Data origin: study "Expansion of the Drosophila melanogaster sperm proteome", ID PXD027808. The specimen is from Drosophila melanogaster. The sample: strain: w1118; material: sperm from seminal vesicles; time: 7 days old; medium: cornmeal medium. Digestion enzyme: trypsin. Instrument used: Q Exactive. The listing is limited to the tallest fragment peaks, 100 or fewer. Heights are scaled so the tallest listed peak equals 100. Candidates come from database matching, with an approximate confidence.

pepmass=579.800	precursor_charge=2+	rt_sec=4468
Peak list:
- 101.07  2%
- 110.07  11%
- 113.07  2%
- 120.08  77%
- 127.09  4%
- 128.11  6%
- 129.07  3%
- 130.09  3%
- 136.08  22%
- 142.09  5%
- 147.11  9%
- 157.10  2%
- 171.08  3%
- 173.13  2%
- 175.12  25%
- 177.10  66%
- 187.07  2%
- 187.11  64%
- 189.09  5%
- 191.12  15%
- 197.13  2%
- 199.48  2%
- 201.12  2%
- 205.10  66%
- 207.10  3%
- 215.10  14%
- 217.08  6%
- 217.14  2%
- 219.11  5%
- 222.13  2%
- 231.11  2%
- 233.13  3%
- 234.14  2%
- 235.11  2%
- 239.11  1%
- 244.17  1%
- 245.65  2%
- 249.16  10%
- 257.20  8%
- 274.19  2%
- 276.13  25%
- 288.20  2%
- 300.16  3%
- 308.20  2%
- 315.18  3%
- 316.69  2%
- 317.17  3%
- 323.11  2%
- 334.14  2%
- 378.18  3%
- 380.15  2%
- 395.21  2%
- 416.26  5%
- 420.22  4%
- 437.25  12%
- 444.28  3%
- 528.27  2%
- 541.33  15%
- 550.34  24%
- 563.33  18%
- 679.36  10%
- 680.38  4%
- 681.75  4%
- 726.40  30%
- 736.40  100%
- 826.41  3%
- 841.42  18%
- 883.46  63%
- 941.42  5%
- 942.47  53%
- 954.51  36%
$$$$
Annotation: y(1)+ at 175.12, y(2)+ at 274.19, y(3)+ at 437.25, y(4)+ at 550.34, y(6)+ at 736.40, y(7)+ at 883.46, y(8)+ at 954.51, b(2)+ at 205.10, b(3)+ at 276.13, y(3)-NH3+ at 420.22, a(2)+ at 177.10, GE internal at 187.07, FA-CO internal at 191.12, FA internal at 219.11, GEI internal at 300.16, FGE internal at 334.14, imm(F) at 120.08, imm(Y) at 136.08
Suggested sequence: GFAFGEIYVR (very high)
Modified residues: none
Backbone bonds with an ion: 7 of 9
Precursor neutral mass: 1157.585 Da
Order not fixed by the main ion series: G1-F2, G5-E6
Probable second peptide in the scan: DVTDYFQIR, 2+, precursor 578.78. Ions: b(2)+ at 215.10, y(2)+ at 288.20, y(3)+ at 416.26, y(4)+ at 563.33, y(5)+ at 726.40, y(6)+ at 841.42, y(7)+ at 942.47